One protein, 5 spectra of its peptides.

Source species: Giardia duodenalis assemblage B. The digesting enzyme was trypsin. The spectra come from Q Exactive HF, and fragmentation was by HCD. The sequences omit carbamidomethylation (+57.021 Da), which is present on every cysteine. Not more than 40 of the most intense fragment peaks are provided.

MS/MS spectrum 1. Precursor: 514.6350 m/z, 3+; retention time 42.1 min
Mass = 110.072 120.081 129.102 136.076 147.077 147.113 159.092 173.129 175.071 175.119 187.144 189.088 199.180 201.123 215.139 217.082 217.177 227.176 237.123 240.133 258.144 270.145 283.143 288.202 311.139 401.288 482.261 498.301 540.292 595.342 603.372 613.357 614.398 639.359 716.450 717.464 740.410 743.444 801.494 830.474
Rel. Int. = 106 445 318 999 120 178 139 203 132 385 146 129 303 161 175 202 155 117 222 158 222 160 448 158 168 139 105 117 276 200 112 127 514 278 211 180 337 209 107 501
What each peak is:
- 175.12: y1 +R
- 288.20: y2 +L
- 401.29: y3 +L
- 614.40: y5 +VN
- 743.44: y6 +E
- 830.47: y7 +S
- 258.14: b2 +EK
- 613.36: b5 +ELL
- 498.30: y4-NH3
- 240.13: b2-H2O
- 482.26: b4-H2O
- 595.34: b5-H2O
Hits:
1. EKELLVSEVNLLR	very strong

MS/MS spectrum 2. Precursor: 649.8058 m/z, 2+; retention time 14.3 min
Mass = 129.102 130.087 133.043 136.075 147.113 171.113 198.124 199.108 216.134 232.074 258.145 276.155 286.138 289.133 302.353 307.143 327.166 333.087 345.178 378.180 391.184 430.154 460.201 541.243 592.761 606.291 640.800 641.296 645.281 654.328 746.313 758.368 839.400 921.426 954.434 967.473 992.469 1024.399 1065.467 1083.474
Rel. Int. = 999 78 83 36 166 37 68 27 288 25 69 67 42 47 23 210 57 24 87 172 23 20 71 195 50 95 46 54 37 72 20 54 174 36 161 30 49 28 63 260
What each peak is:
- 147.11: y1 +K
- 307.14: y2 +C
- 378.18: y3 +A
- 541.24: y4 +Y
- 654.33: y5 +I
- 839.40: y7 +GQ
- 954.43: y8 +D
- 1083.47: y9 +E
- 606.29: y10²⁺ +K
- 216.13: b2 +SK
- 345.18: b3 +E
- 460.20: b4 +D
- 645.28: b6 +GQ
- 758.37: b7 +I
- 921.43: b8 +Y
- 992.47: b9 +A
- 129.10: y1-H2O
- 130.09: y1-NH3
- 289.13: y2-H2O
- 1065.47: y9-H2O
- 198.12: b2-H2O
- 199.11: b2-NH3
- 327.17: b3-H2O
- 640.80: p-H2O²⁺
- 641.30: p-NH3²⁺
- 232.07: internal-AC
- 258.15: internal-KE
- 430.15: internal-EDGQ
- 133.04: immonium C(cam)
- 136.08: immonium Y
Hits:
1. SKEDGQIYACK	very strong

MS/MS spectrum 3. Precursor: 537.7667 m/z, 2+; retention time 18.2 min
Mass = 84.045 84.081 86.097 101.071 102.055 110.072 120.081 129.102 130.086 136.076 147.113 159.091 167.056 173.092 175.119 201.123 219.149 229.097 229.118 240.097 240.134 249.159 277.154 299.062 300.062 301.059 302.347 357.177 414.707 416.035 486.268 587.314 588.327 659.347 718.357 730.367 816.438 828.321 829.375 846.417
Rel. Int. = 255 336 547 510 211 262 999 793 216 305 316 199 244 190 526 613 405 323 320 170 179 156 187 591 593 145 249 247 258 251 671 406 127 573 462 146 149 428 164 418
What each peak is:
- 175.12: y1 +R
- 486.27: y4 +PVD
- 587.31: y5 +T
- 718.36: y6 +M
- 846.42: y7 +Q
- 229.12: b2 +VE
- 357.18: b3 +Q
- 414.71: y7-H2O²⁺
- 201.12: a2
- 84.05: immonium E-H2O
- 101.07: immonium Q
- 102.06: immonium E
Hits:
1. VEQMTPVDR	very strong

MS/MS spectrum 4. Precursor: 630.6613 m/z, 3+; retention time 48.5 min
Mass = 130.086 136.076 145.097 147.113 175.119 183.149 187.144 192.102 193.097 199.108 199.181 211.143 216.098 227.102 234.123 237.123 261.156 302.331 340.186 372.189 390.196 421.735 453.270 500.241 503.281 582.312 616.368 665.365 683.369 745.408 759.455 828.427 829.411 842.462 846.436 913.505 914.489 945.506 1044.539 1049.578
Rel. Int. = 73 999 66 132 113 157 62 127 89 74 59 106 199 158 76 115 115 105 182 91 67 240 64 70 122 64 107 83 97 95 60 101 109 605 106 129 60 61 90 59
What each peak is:
- 147.11: y1 +K
- 261.16: y2 +N
- 390.20: y3 +E
- 503.28: y4 +L
- 616.37: y5 +L
- 745.41: y6 +E
- 842.46: y7 +P
- 421.74: y7²⁺
- 913.51: y8 +A
- 1044.54: y9 +M
- 216.10: b2 +TN
- 372.19: b4 +VG
- 683.37: b7 +TPL
- 846.44: b8 +Y
- 130.09: y1-NH3
- 665.37: b7-H2O
- 828.43: b8-H2O
- 829.41: b8-NH3
- 183.15: internal-PL-CO
- 199.11: internal-TP
- 211.14: internal-PL
- 227.10: internal-PE
- 340.19: internal-PEL
- 453.27: internal-PELL
- 582.31: internal-PELLE
- 136.08: immonium Y
Hits:
1. TNVGTPLYMAPELLENK	very strong

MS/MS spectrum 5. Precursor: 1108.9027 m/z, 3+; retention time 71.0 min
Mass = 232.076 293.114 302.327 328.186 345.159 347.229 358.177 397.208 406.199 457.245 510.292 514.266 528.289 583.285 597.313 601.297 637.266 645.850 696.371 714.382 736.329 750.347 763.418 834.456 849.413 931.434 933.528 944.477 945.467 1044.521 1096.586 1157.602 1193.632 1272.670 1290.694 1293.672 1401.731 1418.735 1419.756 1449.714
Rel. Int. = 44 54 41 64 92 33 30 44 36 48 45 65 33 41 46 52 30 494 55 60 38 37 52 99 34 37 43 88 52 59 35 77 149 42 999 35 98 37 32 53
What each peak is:
- 347.23: y3 +SLK
- 763.42: y7
- 834.46: y8 +A
- 933.53: y9 +V
- 1096.59: y10 +Y
- 1193.63: y11 +P
- 1290.69: y12 +P
- 645.85: y12²⁺
- 328.19: b3 +VDI
- 514.27: b4 +W
- 601.30: b5 +S
- 714.38: b6 +L
- 931.43: b8 +GC
- 1044.52: b9 +I
- 1157.60: b10 +I
- 1449.71: b12 +YE
- 1272.67: y12-H2O
- 1401.73: y13-NH3
- 583.29: b5-H2O
- 696.37: b6-H2O
- 232.08: internal-CA
- 293.11: internal-YE
- 345.16: internal-LCA
- 358.18: internal-PPY
- 406.20: internal-IYE
- 457.25: internal-PPYV
Hits:
1. VDIWSLGCIIYELCALQPPYVATSLDSLK	very strong

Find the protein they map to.
non-specific serine/threonine protein kinase (QR46_0876, A0A132NYC7).

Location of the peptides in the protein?
SKEDGQIYACK (29-39), EKELLVSEVNLLR (50-62), TNVGTPLYMAPELLENK (180-196), VDIWSLGCIIYELCALQPPYVATSLDSLK (202-230), VEQMTPVDR (297-305).

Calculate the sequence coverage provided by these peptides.
covered=79; length=376 residues; coverage=21%